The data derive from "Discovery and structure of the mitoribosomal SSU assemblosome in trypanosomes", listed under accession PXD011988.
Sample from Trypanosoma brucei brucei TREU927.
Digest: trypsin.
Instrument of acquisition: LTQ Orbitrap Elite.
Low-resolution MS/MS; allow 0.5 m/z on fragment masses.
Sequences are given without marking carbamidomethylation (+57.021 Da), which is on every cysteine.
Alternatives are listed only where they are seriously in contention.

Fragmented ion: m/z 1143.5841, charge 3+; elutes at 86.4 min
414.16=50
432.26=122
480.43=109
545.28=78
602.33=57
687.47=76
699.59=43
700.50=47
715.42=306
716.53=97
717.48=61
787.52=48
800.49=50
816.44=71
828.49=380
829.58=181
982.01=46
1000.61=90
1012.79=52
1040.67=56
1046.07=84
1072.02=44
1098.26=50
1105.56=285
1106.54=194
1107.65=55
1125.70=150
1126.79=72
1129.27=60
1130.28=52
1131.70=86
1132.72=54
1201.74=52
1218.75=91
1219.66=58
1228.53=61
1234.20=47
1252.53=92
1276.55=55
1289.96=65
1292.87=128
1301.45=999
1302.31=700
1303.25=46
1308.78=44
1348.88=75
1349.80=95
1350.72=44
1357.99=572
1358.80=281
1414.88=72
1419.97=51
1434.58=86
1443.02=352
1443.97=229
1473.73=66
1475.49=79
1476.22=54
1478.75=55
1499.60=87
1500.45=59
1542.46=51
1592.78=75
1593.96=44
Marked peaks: 1301.45 is y(23)(2+) | 1357.99 is y(24)(2+) | 828.49 is b(7) | 1443.02 is y(26)(2+) | 715.42 is b(6) | 1105.56 is y(10) | 1106.54 is y(10) M+1 | 829.58 is b(7) M+1 | 1125.70 is b(10) | 432.26 is b(3) | 480.43 is y(4) | 716.53 is b(6) M+1 | 1349.80 is y(12) | 1252.53 is y(22)(2+) | 1218.75 is y(11) | 1499.60 is y(27)(2+) | 1475.49 is b(26)(2+) | 545.28 is b(4) | 687.47 is a(6) | 1592.78 is y(14) | 1126.79 is b(10) M+1 | 1219.66 is y(11) M+1 | 602.33 is b(5) | 1040.67 is b(18)(2+) | 1478.75 is y(13) | 1201.74 is y(11)-NH3 | 414.16 is b(3)-H2O | 787.52 is y(7) | 700.50 is y(6) | 1350.72 is y(12) M+1 | 1593.96 is y(14) M+1 | 1308.78 is a(12)
Best match: FFHLGIIPSLPNICQVNEMIGNFSGYPVHK
Match confidence: 99%
Calculated monoisotopic mass: 3427.7210 Da | Precursor error: +2.8 ppm | Backbone bonds with an ion: 15 of 29 | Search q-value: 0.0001 | Taxon: Trypanosoma brucei | Residues the ladder does not order: F1-H3, S9-L10, P11-V16, G21-F23, G25-Y26, P27-K30